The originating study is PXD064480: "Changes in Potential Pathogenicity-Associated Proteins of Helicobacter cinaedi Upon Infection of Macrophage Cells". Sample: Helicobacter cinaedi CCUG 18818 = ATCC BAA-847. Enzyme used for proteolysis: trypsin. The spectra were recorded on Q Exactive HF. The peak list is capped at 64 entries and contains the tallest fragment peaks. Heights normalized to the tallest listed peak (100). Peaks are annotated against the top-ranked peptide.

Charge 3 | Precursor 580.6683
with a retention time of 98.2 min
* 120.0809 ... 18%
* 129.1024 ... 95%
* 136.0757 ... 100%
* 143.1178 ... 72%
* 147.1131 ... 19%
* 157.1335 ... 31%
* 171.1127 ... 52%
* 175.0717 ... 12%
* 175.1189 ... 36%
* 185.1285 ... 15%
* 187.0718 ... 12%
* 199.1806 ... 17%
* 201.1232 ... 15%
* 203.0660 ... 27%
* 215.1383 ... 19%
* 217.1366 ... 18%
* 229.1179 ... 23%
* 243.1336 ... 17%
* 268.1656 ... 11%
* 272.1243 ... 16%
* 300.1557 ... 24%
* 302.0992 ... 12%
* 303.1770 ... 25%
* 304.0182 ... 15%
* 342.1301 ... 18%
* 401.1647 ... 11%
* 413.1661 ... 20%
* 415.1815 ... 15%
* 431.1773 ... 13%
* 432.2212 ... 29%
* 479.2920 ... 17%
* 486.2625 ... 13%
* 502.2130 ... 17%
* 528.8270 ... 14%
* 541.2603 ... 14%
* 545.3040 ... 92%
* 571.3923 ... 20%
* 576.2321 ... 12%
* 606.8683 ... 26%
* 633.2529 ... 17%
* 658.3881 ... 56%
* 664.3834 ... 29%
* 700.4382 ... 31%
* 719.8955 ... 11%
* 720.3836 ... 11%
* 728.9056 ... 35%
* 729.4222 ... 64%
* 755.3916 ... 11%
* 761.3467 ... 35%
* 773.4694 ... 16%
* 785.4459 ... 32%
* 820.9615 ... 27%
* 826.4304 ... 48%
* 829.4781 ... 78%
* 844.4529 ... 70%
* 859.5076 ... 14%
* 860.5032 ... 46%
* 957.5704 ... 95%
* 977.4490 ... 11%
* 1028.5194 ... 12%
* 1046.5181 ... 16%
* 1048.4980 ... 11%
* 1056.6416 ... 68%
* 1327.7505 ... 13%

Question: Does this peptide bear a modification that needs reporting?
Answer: Yes, it has deamidation on N5.

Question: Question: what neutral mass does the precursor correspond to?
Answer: The value is 1738.983 Da, the product of (m/z − 1.00728) and 3.

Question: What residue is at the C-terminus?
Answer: Arginine (R)

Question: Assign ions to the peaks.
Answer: y1 +R (175.1189) | y5 (571.3923) | y6 +E (700.4382) | y7 +E (829.4781) | y8 +K (957.5704) | y8++ (479.2920) | y9 +V (1056.6416) | y9++ (528.8270) | y11++ +GV (606.8683) | y12 +N[Deamidated] (1327.7505) | y12++ (664.3834) | y13++ +E (728.9056) | y14++ +L (785.4459) | y15++ +A (820.9615) | b2 +VA (171.1127) | y13-H2O++ (719.8955) | y13-NH3++ (720.3836) | a2 (143.1178) | internal N[Deamidated]GV (272.1243) | internal EN[Deamidated]G (302.0992) | internal EN[Deamidated]GV (401.1647) | internal LEN[Deamidated]G (415.1815)

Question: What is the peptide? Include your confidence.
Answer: VALEN[Deamidated]GVVKEEALLVR (near certain)